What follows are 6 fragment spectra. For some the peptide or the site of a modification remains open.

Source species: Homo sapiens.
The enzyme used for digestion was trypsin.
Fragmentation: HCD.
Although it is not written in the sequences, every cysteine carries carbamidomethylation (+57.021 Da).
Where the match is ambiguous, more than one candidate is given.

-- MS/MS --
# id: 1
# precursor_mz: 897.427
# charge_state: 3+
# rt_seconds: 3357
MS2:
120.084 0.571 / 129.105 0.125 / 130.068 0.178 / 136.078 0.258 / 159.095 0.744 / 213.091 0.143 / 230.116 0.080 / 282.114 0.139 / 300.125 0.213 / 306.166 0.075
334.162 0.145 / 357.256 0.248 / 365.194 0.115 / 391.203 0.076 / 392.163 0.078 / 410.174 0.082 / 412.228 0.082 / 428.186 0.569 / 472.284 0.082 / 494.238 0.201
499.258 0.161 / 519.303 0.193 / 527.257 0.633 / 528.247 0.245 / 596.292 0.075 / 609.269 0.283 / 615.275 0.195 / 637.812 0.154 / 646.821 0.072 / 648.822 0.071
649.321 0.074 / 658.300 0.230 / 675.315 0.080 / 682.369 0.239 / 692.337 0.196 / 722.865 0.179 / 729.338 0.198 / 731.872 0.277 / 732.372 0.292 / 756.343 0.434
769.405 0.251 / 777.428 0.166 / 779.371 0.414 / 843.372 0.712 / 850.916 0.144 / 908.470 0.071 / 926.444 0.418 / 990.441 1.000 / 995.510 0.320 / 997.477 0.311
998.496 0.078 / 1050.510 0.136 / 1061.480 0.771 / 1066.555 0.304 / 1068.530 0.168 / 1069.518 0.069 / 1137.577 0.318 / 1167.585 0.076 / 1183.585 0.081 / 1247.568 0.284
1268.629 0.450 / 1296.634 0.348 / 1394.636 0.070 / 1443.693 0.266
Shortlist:
1. (carb)-KHKTLSVSQDEFWAFSYDEMAK: 60%
Labelled peaks: 120.084 [imm(F)]; 129.105 [y1-H2O]; 136.078 [imm(Y)]; 159.095 [imm(W)]; 615.275 [y10-H2O²⁺]; 756.343 [y6]; 843.372 [y7]; 990.441 [y8]; 1061.480 [y9]; 1247.568 [y10]; 1394.636 [y11]

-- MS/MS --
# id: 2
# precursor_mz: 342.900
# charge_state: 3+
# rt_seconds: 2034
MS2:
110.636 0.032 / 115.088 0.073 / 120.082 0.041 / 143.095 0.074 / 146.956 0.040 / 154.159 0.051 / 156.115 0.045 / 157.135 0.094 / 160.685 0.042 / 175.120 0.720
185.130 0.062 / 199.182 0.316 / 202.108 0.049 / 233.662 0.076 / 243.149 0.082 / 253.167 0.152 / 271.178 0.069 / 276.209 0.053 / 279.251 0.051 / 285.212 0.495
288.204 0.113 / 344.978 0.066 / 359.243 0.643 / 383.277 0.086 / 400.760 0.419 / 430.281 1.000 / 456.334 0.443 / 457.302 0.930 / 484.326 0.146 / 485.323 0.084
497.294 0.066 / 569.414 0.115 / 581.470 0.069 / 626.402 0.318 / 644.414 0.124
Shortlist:
1. LIRTIAAIR: 99%
Matched intensity: 77%
Protein match: Ankyrin repeat and SOCS box protein 8 (ASB8, Q9H765)
Organism: Homo sapiens
Labelled peaks: 157.135 [int IA-CO]; 175.120 [y1]; 185.130 [int IA]; 199.182 [a2]; 233.662 [b4-H2O²⁺]; 271.178 [y2-NH3]; 288.204 [y2]; 359.243 [y3]; 383.277 [b3]; 400.760 [y7²⁺]; 430.281 [y4]; 456.334 [a4]; 457.302 [y8²⁺]; 484.326 [b4]; 626.402 [y6-H2O]; 644.414 [y6]

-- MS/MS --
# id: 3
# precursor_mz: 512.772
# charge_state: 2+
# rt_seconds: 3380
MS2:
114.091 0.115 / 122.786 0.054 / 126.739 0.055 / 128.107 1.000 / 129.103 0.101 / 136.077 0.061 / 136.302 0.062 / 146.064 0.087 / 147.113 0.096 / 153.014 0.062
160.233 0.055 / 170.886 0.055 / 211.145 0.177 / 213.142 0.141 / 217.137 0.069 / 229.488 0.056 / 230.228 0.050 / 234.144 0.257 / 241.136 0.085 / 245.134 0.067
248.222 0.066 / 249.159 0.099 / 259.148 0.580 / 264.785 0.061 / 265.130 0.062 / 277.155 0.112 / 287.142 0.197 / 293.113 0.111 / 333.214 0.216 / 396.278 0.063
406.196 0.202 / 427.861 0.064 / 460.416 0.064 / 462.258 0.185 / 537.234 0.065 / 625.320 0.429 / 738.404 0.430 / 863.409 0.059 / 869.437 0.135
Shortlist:
1. (ac)-LMIYEVSK: 99%
Matched intensity: 75%
Protein match: Immunoglobulin lambda variable 2-8 (IGLV2-8, P01709)
Organism: Homo sapiens
Labelled peaks: 128.107 [a1]; 129.103 [y1-H2O]; 136.077 [imm(Y)]; 147.113 [y1]; 217.137 [int MI-CO]; 234.144 [y2]; 245.134 [int MI]; 249.159 [int IY-CO]; 259.148 [a2]; 277.155 [int IY]; 287.142 [b2]; 293.113 [int YE]; 333.214 [y3]; 406.196 [int IYE]; 462.258 [y4]; 537.234 [int MIYE]; 625.320 [y5]; 738.404 [y6]; 869.437 [y7]

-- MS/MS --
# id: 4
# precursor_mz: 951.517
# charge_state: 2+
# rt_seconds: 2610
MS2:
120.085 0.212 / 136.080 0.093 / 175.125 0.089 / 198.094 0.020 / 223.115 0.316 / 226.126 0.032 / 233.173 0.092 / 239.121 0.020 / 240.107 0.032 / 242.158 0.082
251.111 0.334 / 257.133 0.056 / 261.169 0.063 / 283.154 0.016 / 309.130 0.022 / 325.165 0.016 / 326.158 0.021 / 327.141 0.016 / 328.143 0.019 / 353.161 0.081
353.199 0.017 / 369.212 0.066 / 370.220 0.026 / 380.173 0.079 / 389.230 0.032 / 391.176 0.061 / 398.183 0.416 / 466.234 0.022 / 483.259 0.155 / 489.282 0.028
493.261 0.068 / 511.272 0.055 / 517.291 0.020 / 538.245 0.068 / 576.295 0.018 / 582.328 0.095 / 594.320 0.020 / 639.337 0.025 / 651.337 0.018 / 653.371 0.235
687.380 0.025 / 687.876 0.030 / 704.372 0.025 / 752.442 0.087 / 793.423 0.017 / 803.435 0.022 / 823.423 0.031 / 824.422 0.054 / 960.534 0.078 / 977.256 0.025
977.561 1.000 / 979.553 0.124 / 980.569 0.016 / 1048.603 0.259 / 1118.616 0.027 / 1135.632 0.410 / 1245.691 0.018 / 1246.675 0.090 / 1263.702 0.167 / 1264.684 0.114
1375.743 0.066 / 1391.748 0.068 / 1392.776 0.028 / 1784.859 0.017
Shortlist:
1. (ac)-RRRQQSAPQVAVNGHR: 60%
Labelled peaks: none

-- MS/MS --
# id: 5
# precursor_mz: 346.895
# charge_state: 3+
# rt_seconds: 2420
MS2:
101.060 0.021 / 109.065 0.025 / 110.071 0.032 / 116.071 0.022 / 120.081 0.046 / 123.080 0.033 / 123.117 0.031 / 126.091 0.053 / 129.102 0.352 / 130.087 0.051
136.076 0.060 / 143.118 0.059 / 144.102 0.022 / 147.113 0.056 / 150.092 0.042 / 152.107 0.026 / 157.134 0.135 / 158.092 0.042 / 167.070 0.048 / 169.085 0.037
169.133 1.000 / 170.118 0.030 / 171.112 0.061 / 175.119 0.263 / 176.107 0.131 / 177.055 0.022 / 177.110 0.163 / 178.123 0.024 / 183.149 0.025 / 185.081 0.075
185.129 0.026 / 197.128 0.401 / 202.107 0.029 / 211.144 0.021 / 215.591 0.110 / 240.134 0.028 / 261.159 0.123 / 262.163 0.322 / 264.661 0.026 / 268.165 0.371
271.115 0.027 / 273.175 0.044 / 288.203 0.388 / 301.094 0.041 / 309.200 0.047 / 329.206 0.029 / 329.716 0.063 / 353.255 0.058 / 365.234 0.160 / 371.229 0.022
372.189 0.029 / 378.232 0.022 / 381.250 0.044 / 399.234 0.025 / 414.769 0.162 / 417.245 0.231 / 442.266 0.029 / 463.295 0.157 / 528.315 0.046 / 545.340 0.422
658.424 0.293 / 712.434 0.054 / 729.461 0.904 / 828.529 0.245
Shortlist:
1. IPVAIKELR: 99%
Matched intensity: 73%
Protein match: Epidermal growth factor receptor (EGFR, P00533)
Organism: Homo sapiens
Labelled peaks: 143.118 [int VA-CO]; 157.134 [int AI-CO]; 158.092 [y1-NH3]; 169.133 [int PV-CO]; 171.112 [int VA]; 175.119 [y1]; 183.149 [a2]; 185.129 [int AI]; 197.128 [int PV]; 211.144 [b2]; 264.661 [y4-NH3²⁺]; 268.165 [int PVA]; 273.175 [y4²⁺]; 288.203 [y2]; 309.200 [y8³⁺]; 329.716 [y5²⁺]; 353.255 [a4]; 365.234 [y6²⁺]; 371.229 [int IKE]; 381.250 [b4]; 399.234 [y3-H2O]; 414.769 [y7²⁺]; 417.245 [y3]; 442.266 [int AIKE]; 463.295 [y8²⁺]; 528.315 [y4-NH3]; 545.340 [y4]; 658.424 [y5]; 712.434 [y6-NH3]; 729.461 [y6]; 828.529 [y7]

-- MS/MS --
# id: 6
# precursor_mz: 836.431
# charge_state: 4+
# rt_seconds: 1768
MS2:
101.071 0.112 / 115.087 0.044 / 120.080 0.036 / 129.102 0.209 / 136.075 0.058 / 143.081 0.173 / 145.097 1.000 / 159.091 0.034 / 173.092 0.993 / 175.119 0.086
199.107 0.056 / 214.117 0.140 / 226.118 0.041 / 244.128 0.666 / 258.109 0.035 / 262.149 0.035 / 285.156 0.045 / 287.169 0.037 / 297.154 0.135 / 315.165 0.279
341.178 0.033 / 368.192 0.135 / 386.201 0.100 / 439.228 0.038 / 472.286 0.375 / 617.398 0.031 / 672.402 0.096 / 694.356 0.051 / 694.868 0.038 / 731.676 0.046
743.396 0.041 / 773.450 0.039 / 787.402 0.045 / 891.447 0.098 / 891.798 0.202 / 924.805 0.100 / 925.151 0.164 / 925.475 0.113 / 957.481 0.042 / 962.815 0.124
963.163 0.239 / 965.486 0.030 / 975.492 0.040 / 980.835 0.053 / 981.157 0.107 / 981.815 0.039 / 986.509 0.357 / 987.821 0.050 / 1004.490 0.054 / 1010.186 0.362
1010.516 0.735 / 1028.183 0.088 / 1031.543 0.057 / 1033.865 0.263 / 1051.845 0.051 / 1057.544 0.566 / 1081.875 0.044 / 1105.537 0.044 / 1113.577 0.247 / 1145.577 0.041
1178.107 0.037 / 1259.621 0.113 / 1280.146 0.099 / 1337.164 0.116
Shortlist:
1. TAAAAADVNGFKPLSGNEQLKNNGNSTSLPLSR: 99%
Matched intensity: 77%
Protein match: OTU domain-containing protein 4 (OTUD4, Q01804)
Organism: Homo sapiens
Labelled peaks: 101.071 [imm(Q)]; 115.087 [int AA-CO]; 120.080 [imm(F)]; 143.081 [int AA]; 145.097 [a2]; 173.092 [b2]; 175.119 [y1]; 214.117 [int VN]; 226.118 [b3-H2O]; 244.128 [b3]; 258.109 [int EQ]; 262.149 [y2]; 285.156 [int AAAA]; 287.169 [a4]; 297.154 [b4-H2O]; 315.165 [b4]; 368.192 [b5-H2O]; 386.201 [b5]; 439.228 [b6-H2O]; 472.286 [y4]; 672.402 [y6]; 694.356 [y13²⁺]; 773.450 [y7]; 891.447 [y25³⁺]; 957.481 [y9-NH3]; 962.815 [y27³⁺]; 986.509 [y28³⁺]; 1010.186 [y29³⁺]; 1010.516 [y29³⁺ 13C]; 1031.543 [y10]; 1033.865 [y30³⁺]; 1057.544 [y31³⁺]; 1113.577 [y21²⁺]; 1145.577 [y11]; 1259.621 [y12]